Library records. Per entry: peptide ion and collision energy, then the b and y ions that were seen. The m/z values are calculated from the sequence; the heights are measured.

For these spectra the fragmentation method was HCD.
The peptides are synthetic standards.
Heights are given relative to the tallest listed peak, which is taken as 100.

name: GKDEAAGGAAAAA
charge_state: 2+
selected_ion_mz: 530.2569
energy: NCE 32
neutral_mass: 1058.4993
peaks:
- [161.09, 59, "y2"]
- [186.12, 6, "b2"]
- [232.13, 7, "y3"]
- [301.15, 2, "b3"]
- [303.17, 3, "y4"]
- [379.18, 13, "b9++"]
- [414.70, 41, "b10++"]
- [430.19, 4, "b4"]
- [450.21, 22, "b11++"]
- [485.73, 5, "b12++"]
- [488.25, 2, "y7"]
- [501.23, 12, "b5"]
- [559.28, 2, "y8"]
- [572.27, 19, "b6"]
- [629.29, 4, "b7"]
- [686.31, 7, "b8"]
- [757.35, 32, "b9"]
- [828.38, 80, "b10"]
- [899.42, 100, "b11"]
- [970.46, 7, "b12"]

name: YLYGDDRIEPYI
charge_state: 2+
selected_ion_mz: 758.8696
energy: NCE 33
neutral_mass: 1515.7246
peaks:
- [132.10, 6, "y1"]
- [277.15, 33, "b2"]
- [295.17, 14, "y2"]
- [392.22, 20, "y3"]
- [790.45, 8, "y6"]
- [883.39, 8, "b7"]
- [905.47, 27, "y7"]
- [996.48, 4, "b8"]
- [1020.50, 8, "y8"]
- [1077.52, 44, "y9"]
- [1125.52, 43, "b9"]
- [1222.57, 5, "b10"]
- [1240.58, 100, "y10"]
- [1353.67, 8, "y11"]
- [1385.64, 3, "b11"]

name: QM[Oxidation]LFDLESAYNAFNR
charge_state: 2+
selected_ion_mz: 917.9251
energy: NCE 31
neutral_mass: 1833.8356
peaks:
- [175.12, 11, "y1"]
- [276.10, 42, "b2"]
- [289.16, 9, "y2"]
- [389.19, 12, "b3"]
- [436.23, 12, "y3"]
- [507.27, 17, "y4"]
- [536.25, 5, "b4"]
- [621.31, 24, "y5"]
- [651.28, 3, "b5"]
- [764.36, 3, "b6"]
- [784.37, 38, "y6"]
- [855.41, 35, "y7"]
- [942.44, 100, "y8"]
- [1071.49, 87, "y9"]
- [1184.57, 68, "y10"]
- [1299.60, 79, "y11"]
- [1446.66, 52, "y12"]
- [1559.75, 47, "y13"]